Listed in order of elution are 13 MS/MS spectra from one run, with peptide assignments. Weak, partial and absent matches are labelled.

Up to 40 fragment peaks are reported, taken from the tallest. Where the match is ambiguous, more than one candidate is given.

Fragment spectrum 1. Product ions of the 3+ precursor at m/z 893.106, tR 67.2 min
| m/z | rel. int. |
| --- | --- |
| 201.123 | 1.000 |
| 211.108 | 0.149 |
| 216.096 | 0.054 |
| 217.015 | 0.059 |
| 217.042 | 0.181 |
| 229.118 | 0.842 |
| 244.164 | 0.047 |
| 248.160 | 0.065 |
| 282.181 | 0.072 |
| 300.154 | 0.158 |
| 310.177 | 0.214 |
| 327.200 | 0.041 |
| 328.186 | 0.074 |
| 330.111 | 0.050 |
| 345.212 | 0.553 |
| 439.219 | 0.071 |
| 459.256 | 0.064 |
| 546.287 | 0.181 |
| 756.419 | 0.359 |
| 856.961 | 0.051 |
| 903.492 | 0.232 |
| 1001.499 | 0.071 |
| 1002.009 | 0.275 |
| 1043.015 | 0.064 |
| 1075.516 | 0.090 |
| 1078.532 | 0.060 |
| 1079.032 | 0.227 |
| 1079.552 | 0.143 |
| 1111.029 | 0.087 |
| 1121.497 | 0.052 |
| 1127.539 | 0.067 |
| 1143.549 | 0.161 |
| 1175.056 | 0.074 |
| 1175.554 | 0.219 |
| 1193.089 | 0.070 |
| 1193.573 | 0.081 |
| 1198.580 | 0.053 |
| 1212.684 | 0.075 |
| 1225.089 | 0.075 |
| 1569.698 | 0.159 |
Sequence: EVVEAM[Oxidation]C[Carbamidomethyl]ENTERPVIFPISNPTK selected as M+1 (confidence 90%)
Bonds covered: 11 of 22 | Order not shown by the fragments: E1-V2, E4-M6, C7-E8, N9-R12, P13-I15, P17-I18, T22-K23
Interpreted peaks:
201.123,a2
211.108,b2-H2O
216.096,NT internal
229.118,b2
248.160,y2
300.154,VEA internal
310.177,b3-H2O
327.200,y3-H2O
328.186,b3
345.212,y3
439.219,b4-H2O
459.256,y4
546.287,y5
756.419,y7
856.961,y15²⁺
903.492,y8
1001.499,y17²⁺
1002.009,y17²⁺ M+1
1175.056,y20²⁺
1175.554,y20²⁺ M+1
1212.684,y11

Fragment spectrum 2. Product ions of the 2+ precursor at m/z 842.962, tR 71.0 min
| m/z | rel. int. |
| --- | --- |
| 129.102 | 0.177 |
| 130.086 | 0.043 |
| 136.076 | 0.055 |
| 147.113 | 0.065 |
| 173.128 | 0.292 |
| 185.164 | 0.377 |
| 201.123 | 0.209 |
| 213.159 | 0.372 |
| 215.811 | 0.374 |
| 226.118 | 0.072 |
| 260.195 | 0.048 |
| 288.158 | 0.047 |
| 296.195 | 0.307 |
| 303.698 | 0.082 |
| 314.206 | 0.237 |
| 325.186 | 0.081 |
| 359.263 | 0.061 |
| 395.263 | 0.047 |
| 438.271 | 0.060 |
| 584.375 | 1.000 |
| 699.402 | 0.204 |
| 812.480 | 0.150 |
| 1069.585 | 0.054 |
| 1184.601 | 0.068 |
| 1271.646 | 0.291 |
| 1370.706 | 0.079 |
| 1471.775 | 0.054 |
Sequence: no peptide assigned

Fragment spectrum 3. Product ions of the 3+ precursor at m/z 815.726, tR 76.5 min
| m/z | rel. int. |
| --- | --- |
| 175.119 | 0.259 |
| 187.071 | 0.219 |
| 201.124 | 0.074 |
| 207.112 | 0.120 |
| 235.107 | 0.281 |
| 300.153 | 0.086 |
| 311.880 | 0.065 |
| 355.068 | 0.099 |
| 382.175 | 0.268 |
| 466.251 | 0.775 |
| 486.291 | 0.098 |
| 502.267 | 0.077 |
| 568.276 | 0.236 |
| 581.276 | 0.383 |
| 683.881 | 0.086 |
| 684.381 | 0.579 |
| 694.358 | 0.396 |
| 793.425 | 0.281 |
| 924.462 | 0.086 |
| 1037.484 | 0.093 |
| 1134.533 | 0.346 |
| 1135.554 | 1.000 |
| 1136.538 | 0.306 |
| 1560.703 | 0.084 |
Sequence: [Acetyl]-MQAMRYEIALPSDYDMSIIR (confidence 30%); else other (confidence 70%)
Interpreted peaks:
175.119,y1
1136.538,b9
Looks chimeric with: EGLMTTIHAYTGDQMVLDGPHR, charge 3, m/z 814.72; its peaks: b2 187.071, b3 300.153, y4 466.251, y5 581.276, y6 694.358

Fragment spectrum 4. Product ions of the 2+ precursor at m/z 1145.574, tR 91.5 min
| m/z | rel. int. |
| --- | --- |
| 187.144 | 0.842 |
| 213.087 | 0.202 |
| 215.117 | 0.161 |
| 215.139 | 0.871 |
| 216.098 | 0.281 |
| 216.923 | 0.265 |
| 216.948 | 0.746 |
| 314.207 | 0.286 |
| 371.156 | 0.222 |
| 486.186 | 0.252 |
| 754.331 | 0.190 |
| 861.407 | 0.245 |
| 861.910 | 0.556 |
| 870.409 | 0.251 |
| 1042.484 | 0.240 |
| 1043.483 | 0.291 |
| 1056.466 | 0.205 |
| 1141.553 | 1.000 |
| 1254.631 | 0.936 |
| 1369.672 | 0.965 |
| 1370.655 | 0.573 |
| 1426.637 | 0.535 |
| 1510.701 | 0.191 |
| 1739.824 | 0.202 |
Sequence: no peptide assigned

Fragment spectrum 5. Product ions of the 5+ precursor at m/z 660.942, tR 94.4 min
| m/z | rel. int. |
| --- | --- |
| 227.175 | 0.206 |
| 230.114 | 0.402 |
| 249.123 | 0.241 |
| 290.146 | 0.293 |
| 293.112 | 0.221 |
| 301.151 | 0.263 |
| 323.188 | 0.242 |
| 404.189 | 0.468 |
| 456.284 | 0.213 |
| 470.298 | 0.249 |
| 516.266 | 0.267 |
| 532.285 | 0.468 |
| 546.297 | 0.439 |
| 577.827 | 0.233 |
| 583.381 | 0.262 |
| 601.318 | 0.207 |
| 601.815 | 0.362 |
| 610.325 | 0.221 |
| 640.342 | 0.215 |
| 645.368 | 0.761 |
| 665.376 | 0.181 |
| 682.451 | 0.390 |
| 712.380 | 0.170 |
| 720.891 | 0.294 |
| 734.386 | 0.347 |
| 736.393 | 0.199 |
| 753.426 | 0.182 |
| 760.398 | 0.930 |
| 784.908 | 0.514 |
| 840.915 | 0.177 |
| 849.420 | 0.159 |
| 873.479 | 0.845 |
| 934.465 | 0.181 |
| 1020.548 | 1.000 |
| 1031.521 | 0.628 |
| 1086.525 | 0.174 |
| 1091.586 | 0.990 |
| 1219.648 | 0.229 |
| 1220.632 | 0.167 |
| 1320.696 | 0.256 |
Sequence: none found

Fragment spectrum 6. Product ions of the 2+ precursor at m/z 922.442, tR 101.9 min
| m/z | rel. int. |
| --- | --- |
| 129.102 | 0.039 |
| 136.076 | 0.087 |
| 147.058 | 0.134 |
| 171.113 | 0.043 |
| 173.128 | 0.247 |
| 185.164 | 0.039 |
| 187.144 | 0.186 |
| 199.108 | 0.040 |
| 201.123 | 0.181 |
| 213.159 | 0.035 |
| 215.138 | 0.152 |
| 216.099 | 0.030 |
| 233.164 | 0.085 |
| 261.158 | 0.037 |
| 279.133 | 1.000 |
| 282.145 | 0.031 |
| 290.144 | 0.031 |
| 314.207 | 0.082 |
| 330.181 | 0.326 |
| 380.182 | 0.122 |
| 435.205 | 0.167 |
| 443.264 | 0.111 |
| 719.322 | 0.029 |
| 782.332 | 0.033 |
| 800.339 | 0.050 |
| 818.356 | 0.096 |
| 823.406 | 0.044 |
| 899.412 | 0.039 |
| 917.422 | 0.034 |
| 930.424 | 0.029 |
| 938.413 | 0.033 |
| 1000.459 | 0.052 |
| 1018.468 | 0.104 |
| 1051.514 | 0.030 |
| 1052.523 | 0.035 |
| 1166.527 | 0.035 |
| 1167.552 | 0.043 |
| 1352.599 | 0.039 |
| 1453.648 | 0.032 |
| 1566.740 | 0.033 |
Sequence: LFVM[Oxidation]TNMERDEAIMK (confidence 25%); else LFVMTNM[Oxidation]ERDEAIMK (confidence 15%); else other (confidence 60%)
The site of the modification is ambiguous.
Interpreted peaks, assuming the first:
129.102,y1-H2O
233.164,a2
261.158,b2
443.264,b4-CH4SO
1453.648,b12
1566.740,b13

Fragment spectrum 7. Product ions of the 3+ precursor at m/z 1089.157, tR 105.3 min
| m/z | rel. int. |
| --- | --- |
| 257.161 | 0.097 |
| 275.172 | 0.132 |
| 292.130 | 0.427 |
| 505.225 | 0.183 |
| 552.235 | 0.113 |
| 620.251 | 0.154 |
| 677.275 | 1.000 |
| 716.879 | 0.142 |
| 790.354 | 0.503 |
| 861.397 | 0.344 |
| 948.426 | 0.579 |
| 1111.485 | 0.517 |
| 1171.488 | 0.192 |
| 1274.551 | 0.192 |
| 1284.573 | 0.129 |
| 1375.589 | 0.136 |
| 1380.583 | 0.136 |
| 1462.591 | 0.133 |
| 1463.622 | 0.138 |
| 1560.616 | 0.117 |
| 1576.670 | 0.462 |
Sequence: none found

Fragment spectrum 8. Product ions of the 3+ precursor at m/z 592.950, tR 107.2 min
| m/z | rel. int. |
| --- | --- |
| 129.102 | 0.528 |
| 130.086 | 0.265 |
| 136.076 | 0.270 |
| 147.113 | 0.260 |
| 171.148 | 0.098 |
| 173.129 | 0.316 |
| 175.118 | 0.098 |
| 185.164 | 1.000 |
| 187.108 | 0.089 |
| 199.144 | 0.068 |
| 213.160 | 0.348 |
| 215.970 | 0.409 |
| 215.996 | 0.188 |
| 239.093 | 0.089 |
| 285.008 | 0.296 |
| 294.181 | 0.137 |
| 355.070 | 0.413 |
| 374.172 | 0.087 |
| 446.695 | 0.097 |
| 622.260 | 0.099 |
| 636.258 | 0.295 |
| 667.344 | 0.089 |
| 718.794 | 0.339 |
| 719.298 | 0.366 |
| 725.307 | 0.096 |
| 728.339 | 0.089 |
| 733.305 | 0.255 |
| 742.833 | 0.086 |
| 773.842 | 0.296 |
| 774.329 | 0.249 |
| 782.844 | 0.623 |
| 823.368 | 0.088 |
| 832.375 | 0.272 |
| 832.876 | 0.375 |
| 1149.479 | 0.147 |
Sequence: unidentified

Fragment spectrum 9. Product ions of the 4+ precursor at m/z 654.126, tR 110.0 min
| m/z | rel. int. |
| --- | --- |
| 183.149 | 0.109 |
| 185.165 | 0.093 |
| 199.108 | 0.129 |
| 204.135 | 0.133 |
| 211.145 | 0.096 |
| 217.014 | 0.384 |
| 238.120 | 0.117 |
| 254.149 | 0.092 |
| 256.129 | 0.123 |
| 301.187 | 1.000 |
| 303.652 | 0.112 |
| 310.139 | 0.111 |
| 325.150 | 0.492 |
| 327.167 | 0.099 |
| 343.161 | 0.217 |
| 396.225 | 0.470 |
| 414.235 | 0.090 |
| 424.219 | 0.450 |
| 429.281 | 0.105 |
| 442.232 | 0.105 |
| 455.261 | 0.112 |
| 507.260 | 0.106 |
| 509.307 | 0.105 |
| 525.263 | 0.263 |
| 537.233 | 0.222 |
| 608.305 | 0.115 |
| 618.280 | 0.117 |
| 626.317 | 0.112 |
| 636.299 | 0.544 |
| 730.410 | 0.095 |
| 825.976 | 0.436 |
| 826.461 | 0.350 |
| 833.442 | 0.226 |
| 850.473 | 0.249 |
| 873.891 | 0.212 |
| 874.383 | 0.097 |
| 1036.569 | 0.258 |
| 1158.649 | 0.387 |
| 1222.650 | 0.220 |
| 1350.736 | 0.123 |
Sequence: no peptide assigned

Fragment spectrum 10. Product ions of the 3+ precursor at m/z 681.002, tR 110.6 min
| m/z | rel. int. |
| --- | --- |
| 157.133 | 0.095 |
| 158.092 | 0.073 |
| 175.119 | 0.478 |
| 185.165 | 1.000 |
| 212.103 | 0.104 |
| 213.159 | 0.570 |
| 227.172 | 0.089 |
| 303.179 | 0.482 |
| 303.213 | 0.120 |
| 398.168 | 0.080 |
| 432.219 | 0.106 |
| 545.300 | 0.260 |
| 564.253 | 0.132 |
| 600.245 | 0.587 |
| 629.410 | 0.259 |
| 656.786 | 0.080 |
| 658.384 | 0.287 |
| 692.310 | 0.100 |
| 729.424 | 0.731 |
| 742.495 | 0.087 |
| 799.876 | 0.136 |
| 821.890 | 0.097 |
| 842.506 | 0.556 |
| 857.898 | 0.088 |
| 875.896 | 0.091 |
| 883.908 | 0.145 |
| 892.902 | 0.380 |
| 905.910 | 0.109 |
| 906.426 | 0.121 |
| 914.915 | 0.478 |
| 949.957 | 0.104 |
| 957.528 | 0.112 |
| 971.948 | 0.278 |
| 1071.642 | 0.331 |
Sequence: no confident match

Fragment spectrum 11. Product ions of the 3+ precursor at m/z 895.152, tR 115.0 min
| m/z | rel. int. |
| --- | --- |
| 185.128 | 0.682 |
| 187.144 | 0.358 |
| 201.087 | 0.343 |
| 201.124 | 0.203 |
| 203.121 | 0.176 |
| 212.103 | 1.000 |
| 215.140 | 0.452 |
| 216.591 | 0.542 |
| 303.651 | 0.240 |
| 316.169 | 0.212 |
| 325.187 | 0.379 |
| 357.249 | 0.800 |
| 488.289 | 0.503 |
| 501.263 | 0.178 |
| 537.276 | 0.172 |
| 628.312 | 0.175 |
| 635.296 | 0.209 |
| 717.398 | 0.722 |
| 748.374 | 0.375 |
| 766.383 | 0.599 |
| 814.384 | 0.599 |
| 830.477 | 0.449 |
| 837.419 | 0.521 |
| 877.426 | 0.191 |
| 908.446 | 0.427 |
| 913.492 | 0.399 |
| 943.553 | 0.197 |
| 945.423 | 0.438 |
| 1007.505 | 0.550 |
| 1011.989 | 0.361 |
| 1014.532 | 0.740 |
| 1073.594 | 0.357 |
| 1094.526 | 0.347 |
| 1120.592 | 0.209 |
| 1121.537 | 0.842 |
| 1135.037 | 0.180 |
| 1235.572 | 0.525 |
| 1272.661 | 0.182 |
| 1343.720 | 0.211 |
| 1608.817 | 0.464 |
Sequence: unknown

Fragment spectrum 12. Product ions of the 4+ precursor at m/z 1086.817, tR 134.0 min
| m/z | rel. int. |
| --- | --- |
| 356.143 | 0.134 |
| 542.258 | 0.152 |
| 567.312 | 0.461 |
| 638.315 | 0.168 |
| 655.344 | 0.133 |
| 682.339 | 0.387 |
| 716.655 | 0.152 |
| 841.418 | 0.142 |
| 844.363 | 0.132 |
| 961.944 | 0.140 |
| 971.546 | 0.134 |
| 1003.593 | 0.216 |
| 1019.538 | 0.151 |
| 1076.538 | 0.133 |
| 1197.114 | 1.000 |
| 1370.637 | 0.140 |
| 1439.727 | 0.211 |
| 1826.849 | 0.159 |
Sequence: no peptide assigned

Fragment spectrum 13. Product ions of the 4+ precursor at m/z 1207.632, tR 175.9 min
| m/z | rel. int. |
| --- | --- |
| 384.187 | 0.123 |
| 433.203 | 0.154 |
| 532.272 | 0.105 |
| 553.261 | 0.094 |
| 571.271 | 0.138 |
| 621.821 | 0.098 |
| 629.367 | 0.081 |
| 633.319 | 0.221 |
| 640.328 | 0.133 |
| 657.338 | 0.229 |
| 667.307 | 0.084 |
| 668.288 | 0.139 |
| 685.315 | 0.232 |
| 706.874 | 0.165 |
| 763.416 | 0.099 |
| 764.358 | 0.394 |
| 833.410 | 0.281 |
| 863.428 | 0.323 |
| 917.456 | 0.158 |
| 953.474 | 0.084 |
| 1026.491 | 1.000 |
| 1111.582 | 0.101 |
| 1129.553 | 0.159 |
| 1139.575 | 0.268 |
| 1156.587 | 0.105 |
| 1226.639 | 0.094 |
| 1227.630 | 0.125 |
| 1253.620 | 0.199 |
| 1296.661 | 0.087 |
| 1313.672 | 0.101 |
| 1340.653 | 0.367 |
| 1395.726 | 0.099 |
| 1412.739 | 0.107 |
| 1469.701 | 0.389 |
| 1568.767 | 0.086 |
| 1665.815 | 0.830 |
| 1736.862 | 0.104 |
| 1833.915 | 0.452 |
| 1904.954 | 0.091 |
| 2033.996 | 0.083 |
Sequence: no confident match

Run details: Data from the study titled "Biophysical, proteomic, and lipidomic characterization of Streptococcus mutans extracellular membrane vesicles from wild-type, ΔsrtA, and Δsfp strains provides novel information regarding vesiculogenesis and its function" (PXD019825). Origin (species): Streptococcus mutans serotype C. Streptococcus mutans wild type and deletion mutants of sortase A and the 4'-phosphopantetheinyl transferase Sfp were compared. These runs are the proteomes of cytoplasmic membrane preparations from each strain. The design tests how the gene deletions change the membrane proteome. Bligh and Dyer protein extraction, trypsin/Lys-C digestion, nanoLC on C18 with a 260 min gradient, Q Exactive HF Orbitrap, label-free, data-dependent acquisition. Protein digestion was performed with trypsin. MS/MS acquired on Q Exactive HF.